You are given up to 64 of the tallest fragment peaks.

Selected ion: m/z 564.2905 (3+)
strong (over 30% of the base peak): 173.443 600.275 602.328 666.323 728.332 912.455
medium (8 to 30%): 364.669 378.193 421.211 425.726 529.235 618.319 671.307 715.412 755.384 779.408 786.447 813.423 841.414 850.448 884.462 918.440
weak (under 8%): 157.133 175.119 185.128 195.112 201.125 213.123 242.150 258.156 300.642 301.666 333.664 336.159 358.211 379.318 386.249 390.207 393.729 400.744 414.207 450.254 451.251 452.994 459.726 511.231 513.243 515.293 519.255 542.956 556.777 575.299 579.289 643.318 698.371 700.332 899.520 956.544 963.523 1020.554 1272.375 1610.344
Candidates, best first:
1. RAADDAAGLAISEKM(ox)R (very strong, 99%)
Modifications: oxidation on M15
Elemental formula: C68H119N23O25S
Monoisotopic mass: 1689.8468 Da
Matched intensity: 80%
Bond coverage: 11 of 15
Protein match: Flagellin (fliC, Q18CX7)
Residues: 38-53
Neutral mass: 1689.850 Da
Order not shown by the fragments: R1-D4, K14-M15
Peak identities:
157.133  int. LA-CO
175.119  y1
185.128  int. LA
242.150  int. AGL
258.156  y2-CH4SO
300.642  b6++
301.666  y5-CH4SO++
333.664  y5++
336.159  b7++
358.211  y6-CH4SO++
364.669  b8++
386.249  y3-CH4SO
390.207  y6++
393.729  y7-CH4SO++
414.207  b4
421.211  b9++
425.726  y7++
450.254  y3
511.231  b5-H2O
515.293  y4-CH4SO
529.235  b5
542.956  precursor-CH4SO+++
579.289  y4
600.275  b6
602.328  y5-CH4SO
643.318  a7
666.323  y5
671.307  b7
700.332  a8
715.412  y6-CH4SO
728.332  b8
779.408  y6
786.447  y7-CH4SO
813.423  a9
841.414  b9
850.448  y7
884.462  a10
912.455  b10
963.523  y8
1020.554  y9

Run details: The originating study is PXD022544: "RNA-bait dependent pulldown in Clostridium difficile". The sample analysed here came from Clostridioides difficile 630. The proteins underwent trypsin digestion. MS/MS on Orbitrap Fusion, fragmentation by HCD.